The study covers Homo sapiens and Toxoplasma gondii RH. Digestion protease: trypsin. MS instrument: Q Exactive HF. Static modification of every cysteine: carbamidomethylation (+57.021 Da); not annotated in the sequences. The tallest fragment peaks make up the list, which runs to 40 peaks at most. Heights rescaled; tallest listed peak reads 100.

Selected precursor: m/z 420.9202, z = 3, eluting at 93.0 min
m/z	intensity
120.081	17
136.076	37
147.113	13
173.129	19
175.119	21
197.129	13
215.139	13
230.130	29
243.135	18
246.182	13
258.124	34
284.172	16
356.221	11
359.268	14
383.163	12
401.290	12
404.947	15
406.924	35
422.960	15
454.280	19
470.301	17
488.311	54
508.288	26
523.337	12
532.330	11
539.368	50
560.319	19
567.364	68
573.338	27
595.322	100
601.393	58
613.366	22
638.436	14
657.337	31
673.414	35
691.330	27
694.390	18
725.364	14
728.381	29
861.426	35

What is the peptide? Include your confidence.
VRPTLVSSFVR (99%)

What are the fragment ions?
175.119 y1 | 508.288 y4 | 595.322 y5 | 694.390 y6 | 454.280 b4 | 567.364 b5 | 539.368 a5 | 120.081 F immonium

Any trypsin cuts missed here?
It has none.